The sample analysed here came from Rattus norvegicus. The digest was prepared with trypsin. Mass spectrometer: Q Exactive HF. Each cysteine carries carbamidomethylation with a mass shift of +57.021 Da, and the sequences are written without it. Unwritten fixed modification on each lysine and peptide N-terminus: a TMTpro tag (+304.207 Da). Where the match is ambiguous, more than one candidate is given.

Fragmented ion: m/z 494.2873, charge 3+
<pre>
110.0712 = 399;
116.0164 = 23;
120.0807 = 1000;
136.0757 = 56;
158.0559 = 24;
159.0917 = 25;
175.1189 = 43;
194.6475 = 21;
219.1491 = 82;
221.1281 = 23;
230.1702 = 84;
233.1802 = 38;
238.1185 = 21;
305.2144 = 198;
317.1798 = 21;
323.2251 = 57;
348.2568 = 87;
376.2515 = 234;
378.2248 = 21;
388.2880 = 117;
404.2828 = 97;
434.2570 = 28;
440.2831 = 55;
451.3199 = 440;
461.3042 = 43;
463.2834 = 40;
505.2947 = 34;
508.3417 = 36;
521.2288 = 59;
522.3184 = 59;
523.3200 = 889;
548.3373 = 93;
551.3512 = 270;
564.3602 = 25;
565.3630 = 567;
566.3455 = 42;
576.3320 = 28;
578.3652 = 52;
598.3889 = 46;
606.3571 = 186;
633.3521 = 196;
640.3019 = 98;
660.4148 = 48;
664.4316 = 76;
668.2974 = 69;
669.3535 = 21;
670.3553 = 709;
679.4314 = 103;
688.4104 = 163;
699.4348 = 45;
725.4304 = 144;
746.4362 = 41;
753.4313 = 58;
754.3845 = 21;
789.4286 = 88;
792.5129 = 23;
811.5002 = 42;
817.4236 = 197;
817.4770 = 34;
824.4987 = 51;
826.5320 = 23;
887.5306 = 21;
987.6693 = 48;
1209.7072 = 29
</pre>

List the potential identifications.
{"AFM[Oxidation]FVNK": "99%"}

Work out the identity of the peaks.
  451.3199 y1
  565.3630 y2
  664.4316 y3
  811.5002 y4
  376.2515 b1
  523.3200 b2
  670.3553 b3
  817.4236 b4
  548.3373 y2-17
  606.3571 b3-64
  348.2568 a1
  789.4286 a4
  120.0807 immonium F
  305.2144 whole tag

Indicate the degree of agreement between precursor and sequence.
By calculation the m/z is 494.2874, which means an error of -0.3 ppm.

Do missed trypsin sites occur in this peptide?
No, none.

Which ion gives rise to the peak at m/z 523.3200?
At m/z 523.3200: b2, corresponding to the first 2 residues (AF), charge 1+.